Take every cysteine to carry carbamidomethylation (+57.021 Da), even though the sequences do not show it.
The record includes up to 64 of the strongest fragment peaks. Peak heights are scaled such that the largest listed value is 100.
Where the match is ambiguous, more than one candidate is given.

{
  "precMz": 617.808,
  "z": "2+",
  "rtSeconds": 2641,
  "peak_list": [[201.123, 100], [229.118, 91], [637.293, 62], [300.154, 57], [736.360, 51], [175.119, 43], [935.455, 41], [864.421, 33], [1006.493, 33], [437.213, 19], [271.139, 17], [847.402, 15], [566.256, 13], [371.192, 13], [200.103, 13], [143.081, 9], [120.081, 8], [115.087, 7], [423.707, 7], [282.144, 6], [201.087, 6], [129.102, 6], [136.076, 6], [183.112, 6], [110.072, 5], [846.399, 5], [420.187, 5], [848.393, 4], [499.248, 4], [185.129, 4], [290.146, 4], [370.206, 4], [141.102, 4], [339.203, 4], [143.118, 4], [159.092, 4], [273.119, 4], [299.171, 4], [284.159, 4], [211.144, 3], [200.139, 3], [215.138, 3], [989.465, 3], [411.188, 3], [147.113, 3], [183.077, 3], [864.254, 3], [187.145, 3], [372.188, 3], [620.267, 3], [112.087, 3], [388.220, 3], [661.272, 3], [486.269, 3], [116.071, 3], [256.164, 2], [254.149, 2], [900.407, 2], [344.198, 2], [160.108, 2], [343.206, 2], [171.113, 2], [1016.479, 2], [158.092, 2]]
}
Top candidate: DLAAQVAEFDR [firm, 99%]
Modified residues: none; Calculated monoisotopic mass: 1233.5990 Da; Explained intensity: 86%; Cleavages seen: 9 of 10; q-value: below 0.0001; Neutral mass: 1233.601 Da
Assigned peaks: 112.09 = Imm-R-NH3, 115.09 = int AA-CO, 120.08 = Imm-F, 143.08 = int AA, 143.12 = int VA-CO, 158.09 = y1-NH3, 171.11 = int VA, 175.12 = y1, 183.08 = int AE-H2O, 185.13 = int LA, 200.10 = int AQ, 201.09 = int AE, 201.12 = a2, 229.12 = b2, 256.16 = int LAA, 271.14 = int AAQ, 273.12 = y2-NH3, 282.14 = b3-H2O, 290.15 = y2, 299.17 = int AQV, 300.15 = b3, 370.21 = int AAQV, 371.19 = b4, 420.19 = y3-NH3, 423.71 = y7-H2O(2+), 437.21 = y3, 499.25 = b5, 566.26 = y4, 620.27 = y5-NH3, 637.29 = y5, 736.36 = y6, 864.42 = y7, 935.46 = y8, 989.47 = y9-NH3, 1006.49 = y9

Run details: The proteins had been digested by trypsin. Mass spectrometer: Q Exactive. Fragmentation method: HCD.